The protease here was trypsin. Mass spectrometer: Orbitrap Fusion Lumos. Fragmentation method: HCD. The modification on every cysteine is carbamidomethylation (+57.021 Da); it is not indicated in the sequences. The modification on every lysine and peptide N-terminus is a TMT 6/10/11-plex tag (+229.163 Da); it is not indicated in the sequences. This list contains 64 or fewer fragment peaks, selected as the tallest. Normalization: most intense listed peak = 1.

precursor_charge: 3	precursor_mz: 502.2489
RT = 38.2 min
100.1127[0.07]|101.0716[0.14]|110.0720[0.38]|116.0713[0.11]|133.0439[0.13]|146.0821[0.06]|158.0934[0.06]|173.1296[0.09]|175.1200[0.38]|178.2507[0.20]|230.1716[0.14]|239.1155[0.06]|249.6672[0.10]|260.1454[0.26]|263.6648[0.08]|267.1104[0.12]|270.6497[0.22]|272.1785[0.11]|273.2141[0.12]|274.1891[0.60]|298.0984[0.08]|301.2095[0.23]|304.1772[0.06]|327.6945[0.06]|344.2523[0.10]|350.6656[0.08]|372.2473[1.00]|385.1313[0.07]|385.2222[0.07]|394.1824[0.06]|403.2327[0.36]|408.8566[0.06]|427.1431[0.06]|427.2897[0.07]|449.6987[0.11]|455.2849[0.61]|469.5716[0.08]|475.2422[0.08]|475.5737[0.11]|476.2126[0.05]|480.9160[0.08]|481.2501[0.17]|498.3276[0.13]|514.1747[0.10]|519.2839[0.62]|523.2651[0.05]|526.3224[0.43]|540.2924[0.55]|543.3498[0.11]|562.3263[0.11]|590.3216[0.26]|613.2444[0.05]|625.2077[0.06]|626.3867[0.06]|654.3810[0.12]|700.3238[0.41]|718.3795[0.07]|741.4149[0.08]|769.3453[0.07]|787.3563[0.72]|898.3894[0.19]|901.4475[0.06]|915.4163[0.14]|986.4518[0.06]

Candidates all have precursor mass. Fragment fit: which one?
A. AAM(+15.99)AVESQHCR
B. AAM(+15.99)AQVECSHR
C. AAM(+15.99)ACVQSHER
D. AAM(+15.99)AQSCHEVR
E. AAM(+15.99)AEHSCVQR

D = AAM(+15.99)AQSCHEVR.

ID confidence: firm
Peak assignments: 101.07 [imm Q] | 110.07 [imm H] | 133.04 [imm C(cam)] | 158.09 [y1-NH3+] | 175.12 [y1+] | 230.17 [tag ion] | 239.12 [internal-HE-CO] | 267.11 [internal-HE] | 270.65 [y4++] | 273.21 [a1+] | 274.19 [y2+] | 298.10 [internal-CH] | 301.21 [b1+] | 344.25 [a2+] | 350.67 [y5++] | 372.25 [b2+] | 385.13 [internal-SCH] | 385.22 [y3-H2O+] | 394.18 [y6++] | 403.23 [y3+] | 427.14 [internal-CHE] | 449.70 [y7-NH3++] | 455.28 [b3-CH4SO+] | 480.92 [precursor-CH4SO+++] | 514.17 [internal-SCHE] | 519.28 [b3+] | 523.27 [y4-NH3+] | 526.32 [b4-CH4SO+] | 540.29 [y4+] | 562.33 [a4+] | 590.32 [b4+] | 654.38 [b5-CH4SO+] | 700.32 [y5+] | 718.38 [b5+] | 741.41 [b6-CH4SO+] | 769.35 [y6-H2O+] | 787.36 [y6+] | 898.39 [y7-NH3+] | 901.45 [b7-CH4SO+] | 915.42 [y7+] | 986.45 [y8+]